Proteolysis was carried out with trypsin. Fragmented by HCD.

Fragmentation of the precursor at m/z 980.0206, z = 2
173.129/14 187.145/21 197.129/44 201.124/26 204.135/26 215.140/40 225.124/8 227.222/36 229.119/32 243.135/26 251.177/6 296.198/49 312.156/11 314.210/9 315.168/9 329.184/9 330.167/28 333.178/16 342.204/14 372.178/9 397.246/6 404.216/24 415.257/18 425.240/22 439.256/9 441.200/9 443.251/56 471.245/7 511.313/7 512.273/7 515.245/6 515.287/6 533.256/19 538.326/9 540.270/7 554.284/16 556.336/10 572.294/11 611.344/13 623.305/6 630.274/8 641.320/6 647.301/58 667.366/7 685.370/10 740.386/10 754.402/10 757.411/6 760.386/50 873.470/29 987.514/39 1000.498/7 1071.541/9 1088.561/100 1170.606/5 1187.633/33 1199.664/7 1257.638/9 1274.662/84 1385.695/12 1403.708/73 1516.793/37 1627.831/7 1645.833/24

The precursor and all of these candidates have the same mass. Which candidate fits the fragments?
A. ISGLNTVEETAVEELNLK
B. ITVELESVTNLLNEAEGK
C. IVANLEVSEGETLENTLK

Answer: B

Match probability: 0.99
Peak assignments: 204.135 y2 +GK; 333.178 y3 +E; 404.216 y4 +A; 533.256 y5 +E; 647.301 y6 +N; 760.386 y7 +L; 873.470 y8 +L; 987.514 y9 +N; 1088.561 y10 +T; 1187.633 y11 +V; 1274.662 y12 +S; 1403.708 y13 +E; 1516.793 y14 +L; 1645.833 y15 +E; 215.140 b2 +IT; 314.210 b3 +V; 443.251 b4 +E; 556.336 b5 +L; 1199.664 b11; 315.168 y3-H2O; 515.245 y5-H2O; 630.274 y6-NH3; 1071.541 y10-NH3; 1170.606 y11-NH3; 1257.638 y12-NH3; 1385.695 y13-H2O; 1627.831 y15-H2O; 197.129 b2-H2O; 296.198 b3-H2O; 425.240 b4-H2O; 538.326 b5-H2O; 667.366 b6-H2O; 754.402 b7-H2O; 187.145 a2; 415.257 a4; 173.129 TV-CO internal; 201.124 TV internal; 225.124 EL-H2O internal; 229.119 VE internal; 243.135 EL internal; 312.156 TVE-H2O internal; 329.184 TNL internal; 330.167 TVE internal; 342.204 VEL internal; 372.178 ELE internal; 471.245 VELE internal